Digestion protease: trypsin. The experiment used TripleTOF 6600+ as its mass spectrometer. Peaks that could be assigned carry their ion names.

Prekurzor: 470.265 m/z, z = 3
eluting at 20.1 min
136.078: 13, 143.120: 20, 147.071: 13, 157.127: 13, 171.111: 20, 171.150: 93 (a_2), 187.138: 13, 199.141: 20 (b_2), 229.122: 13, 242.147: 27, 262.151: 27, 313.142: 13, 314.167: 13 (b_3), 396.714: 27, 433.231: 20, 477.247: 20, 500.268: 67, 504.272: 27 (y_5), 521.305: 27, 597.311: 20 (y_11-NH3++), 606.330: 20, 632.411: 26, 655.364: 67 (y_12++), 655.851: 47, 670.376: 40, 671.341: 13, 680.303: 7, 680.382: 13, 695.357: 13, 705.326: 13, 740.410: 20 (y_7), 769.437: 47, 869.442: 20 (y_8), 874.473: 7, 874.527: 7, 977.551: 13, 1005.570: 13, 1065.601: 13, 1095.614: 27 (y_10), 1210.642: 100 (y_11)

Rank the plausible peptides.
VVDLLEHVAKASQ [secure]

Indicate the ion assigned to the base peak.
Identity of m/z 1210.642: y_11 - the last 11 residues (DLLEHVAKASQ), charge 1+.

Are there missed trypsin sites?
1, namely after K10.

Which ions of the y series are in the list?
y5, y7, y8, y10, y11 and y12.